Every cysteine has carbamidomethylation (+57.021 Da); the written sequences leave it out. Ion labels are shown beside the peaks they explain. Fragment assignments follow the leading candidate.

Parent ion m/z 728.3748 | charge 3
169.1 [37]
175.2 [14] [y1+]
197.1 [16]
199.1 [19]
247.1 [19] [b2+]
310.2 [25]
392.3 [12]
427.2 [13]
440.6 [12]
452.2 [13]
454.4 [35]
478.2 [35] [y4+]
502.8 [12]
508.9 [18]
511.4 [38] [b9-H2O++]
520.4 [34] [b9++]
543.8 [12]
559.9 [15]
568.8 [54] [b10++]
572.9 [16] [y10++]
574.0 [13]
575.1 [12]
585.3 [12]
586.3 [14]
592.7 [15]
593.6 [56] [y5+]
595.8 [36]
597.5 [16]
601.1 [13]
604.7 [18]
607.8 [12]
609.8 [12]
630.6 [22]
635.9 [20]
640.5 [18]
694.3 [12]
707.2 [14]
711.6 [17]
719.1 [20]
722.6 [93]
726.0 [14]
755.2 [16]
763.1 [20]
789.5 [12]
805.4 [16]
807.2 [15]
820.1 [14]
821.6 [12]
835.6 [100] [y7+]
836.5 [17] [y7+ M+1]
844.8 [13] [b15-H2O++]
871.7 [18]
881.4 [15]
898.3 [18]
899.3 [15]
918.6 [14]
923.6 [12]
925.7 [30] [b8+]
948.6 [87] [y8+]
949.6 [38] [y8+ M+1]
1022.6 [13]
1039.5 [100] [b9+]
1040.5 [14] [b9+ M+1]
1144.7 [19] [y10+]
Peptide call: VFVHINNTNPVLIEDSSER
P(correct): 99%
Intensity explained: 44%
Bond coverage: 9 of 18
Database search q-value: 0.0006
From protein: Coenzyme PQQ synthesis protein B (pqqB, A9W3R2)
Protein positions: 262-280
Neutral mass: 2182.103 Da
Order taken from the database: V1-F2, V3-T8, I13-E14, S16-E18

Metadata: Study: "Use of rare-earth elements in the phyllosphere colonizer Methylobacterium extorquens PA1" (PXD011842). Taxon: Methylorubrum extorquens PA1. The sample: strain: PA1; material: bacterial cells. The peptides result from digestion with trypsin. Fragmentation: HCD; instrument: Orbitrap Fusion. Fragment m/z values are accurate only to about 0.5.